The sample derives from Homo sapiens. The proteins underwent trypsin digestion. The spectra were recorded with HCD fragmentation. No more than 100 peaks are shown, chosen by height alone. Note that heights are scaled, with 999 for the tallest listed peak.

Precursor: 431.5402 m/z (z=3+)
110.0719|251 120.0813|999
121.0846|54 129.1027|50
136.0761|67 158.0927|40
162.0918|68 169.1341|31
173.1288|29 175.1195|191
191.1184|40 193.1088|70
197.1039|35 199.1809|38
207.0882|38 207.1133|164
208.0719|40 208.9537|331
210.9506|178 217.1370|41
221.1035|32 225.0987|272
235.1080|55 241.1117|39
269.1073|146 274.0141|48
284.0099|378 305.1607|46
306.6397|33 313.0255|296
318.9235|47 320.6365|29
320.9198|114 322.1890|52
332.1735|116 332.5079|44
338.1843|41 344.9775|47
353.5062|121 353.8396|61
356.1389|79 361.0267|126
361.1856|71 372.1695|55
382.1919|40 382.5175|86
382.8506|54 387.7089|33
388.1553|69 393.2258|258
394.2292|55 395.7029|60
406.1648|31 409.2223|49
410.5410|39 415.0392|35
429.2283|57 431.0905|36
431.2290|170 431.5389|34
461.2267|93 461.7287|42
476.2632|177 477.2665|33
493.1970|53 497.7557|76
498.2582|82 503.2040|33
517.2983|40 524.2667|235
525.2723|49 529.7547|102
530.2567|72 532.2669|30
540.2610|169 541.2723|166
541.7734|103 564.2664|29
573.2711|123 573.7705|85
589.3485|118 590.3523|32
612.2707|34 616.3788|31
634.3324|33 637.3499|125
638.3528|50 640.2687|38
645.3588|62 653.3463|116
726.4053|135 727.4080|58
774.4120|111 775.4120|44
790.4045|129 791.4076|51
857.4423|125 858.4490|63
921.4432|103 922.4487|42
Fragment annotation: immonium H at 110.0719, immonium F at 120.0813, immonium F 13C at 121.0846, y1-NH3 at 158.0927, y1 at 175.1195, a2 at 207.1133, b2 at 235.1080, y2-NH3 at 305.1607, b5^2 at 320.6365, y2 at 322.1890, y8^3 at 353.5062, y8^3 13C at 353.8396, int(SHM) at 356.1389, b3 at 372.1695, int(MHL) at 382.1919, y9^3 at 382.5175, y9^3 13C at 382.8506, y3 at 393.2258, y3 13C at 394.2292, y6^2 at 395.7029, int(HMH) at 406.1648, y7-CH4SO^2 at 429.2283, prec^3 at 431.5389, y7^2 at 461.2267, y7^2 13C at 461.7287, y4-CH4SO at 476.2632, y4-CH4SO 13C at 477.2665, int(SHMH) at 493.1970, y8-CH4SO^2 at 497.7557, y8-CH4SO^2 13C at 498.2582, b4 at 503.2040, y8^2 at 529.7547, y8^2 13C at 530.2567, y4 at 540.2610, y9-CH4SO^2 at 541.2723, y9-CH4SO^2 13C at 541.7734, y9-H2O^2 at 564.2664, y9^2 at 573.2711, y9^2 13C at 573.7705, y5-CH4SO at 589.3485, y5-CH4SO 13C at 590.3523, a5 at 612.2707, b5 at 640.2687, y5 at 653.3463, y6-CH4SO at 726.4053, y6-CH4SO 13C at 727.4080, y6 at 790.4045, y6 13C at 791.4076, y7-CH4SO at 857.4423, y7-CH4SO 13C at 858.4490, y7 at 921.4432, y7 13C at 922.4487
Peptide call: FSHMHLM(ox)AFR (confident, 98%)
Modifications: oxidation on M7
Elemental formula: C58H85N17O13S2
Explained intensity: 56%
Backbone bonds with an ion: 9 of 9
Protein's organism: Homo sapiens
Observed mass: 1291.599 Da
Stretches of unproven order: none